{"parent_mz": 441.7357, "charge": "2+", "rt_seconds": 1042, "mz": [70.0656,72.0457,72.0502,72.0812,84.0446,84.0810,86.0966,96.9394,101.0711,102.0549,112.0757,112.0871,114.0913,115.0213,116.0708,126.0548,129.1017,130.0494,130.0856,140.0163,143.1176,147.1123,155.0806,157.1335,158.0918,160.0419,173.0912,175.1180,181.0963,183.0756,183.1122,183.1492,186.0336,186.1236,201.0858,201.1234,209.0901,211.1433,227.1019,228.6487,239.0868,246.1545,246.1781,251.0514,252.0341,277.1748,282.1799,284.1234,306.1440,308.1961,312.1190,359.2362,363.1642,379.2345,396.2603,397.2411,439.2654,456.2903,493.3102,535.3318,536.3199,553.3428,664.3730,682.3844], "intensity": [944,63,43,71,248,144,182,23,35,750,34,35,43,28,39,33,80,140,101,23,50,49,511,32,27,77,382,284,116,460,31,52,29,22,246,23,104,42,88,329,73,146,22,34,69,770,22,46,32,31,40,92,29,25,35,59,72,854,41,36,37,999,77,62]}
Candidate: EAEPPLAR
Confidence in the match: 99%
Alternatives: none
Mods: none
Elemental formula: C38H63N11O13
Calculated monoisotopic mass: 881.4607 Da
Error: -4.3 ppm
Explained intensity: 76%
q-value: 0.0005
Observed mass: 881.457 Da
Fragment ions: 175.1180 (y1+), 246.1545 (y2+), 359.2362 (y3+), 456.2903 (y4+), 228.6487 (y4++), 553.3428 (y5+), 277.1748 (y5++), 682.3844 (y6+), 201.0858 (b2+), 158.0918 (y1-NH3+), 439.2654 (y4-NH3+), 536.3199 (y5-NH3+), 664.3730 (y6-H2O+), 183.0756 (b2-H2O+), 312.1190 (b3-H2O+), 102.0549 (a1+), 173.0912 (a2+), 183.1492 (int PL-CO), 209.0901 (int EP-H2O), 211.1433 (int PL), 227.1019 (int EP), 282.1799 (int PLA), 308.1961 (int PPL), 379.2345 (int PPLA), 70.0656 (Imm-P), 84.0446 (Imm-E-H2O), 86.0966 (Imm-L/I), 112.0871 (Imm-R-NH3)

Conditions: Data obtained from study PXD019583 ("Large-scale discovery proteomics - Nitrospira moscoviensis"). The sample derives from Nitrospira moscoviensis. Recorded for this sample: run type: fraction series; strain: M-1; genome: NZ_CP011801.1; material: cells; medium: NOB mineral salts medium with nitrite; setting: membrane bioreactor, steady state; extract: soluble protein fraction, high pH reversed-phase fractionated; fraction: high pH fraction 1. Peptides were produced with trypsin as the protease. MS used: Q Exactive.